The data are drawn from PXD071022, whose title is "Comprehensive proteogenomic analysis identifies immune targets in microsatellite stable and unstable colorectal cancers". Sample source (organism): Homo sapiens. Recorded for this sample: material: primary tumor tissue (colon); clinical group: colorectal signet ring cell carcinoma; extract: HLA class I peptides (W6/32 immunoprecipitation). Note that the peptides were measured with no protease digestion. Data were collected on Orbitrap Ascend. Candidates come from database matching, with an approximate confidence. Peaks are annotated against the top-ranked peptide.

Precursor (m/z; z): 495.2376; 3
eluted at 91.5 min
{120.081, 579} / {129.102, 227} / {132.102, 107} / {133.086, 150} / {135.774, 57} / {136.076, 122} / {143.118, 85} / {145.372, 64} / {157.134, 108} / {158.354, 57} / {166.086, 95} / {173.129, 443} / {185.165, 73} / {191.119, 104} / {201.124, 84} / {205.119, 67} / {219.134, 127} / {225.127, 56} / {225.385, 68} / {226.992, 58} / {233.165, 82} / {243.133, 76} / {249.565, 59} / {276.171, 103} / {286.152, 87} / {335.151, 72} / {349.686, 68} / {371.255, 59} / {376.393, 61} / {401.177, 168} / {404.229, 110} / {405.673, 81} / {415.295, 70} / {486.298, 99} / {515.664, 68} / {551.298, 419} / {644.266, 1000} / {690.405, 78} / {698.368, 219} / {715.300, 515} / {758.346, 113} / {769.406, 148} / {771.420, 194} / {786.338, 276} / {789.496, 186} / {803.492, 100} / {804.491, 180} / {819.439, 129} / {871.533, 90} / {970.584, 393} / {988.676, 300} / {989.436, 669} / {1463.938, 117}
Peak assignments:
404.229 → y3
551.298 → y4
698.368 → y5
349.686 → y5^2
769.406 → y6
286.152 → b2
401.177 → b3
644.266 → b5
715.300 → b6
786.338 → b7
758.346 → a7
120.081 → Imm-F
Potential peptides:
* REDQDAAFFKAW | near certain, 99%
Modified residues: none; Precursor error: +1.2 ppm; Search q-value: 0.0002; Precursor neutral mass: 1482.691 Da; Order not shown by the fragments: R1-E2, Q4-D5, K10-W12